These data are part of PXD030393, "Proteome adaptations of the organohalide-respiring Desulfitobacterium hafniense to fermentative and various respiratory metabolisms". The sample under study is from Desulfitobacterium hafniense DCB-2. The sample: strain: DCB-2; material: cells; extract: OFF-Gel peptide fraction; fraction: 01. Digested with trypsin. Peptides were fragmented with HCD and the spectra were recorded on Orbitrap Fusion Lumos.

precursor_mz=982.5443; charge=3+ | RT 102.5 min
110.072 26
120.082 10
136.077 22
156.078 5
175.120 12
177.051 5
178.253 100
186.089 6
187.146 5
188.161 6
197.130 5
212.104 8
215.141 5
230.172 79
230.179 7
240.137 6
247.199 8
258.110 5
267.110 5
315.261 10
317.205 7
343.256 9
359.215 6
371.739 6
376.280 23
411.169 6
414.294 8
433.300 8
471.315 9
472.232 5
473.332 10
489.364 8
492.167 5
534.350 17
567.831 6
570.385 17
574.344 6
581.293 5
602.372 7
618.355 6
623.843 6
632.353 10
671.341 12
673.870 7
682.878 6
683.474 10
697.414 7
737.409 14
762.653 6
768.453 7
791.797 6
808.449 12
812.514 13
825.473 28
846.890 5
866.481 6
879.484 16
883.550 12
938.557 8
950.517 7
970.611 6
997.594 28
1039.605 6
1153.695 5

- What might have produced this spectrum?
  (tmt)-IAGVLEANHETQEATLTLGAYTGK(tmt) [99%]

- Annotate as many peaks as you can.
  110.072  immonium H
136.077  immonium Y
186.089  int AN
187.146  int TL-28
197.130  int TL-18
215.141  int TL
230.172  intact tag
258.110  int QE
267.110  int HE
315.261  a1
343.256  b1
376.280  y1
414.294  b2
433.300  y2
471.315  b3
534.350  y3
567.831  b9(2+)
570.385  b4
623.843  b10-17(2+)
632.353  b10(2+)
673.870  b11-18(2+)
682.878  b11(2+)
683.474  b5
697.414  y4
768.453  y5
808.449  y6-17
812.514  b6
825.473  y6
883.550  b7
938.557  y7
997.594  b8
1039.605  y8

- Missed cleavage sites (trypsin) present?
  None were missed.

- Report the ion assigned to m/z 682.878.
  The signal at m/z 682.878 corresponds to b11(2+), namely the first 11 residues (IAGVLEANHET), charge 2+.

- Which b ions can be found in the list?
  b1, b2, b3, b4, b5, b6, b7, b8, b9, b10 and b11.

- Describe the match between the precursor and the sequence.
  Computed m/z 982.5377, giving +6.8 ppm error.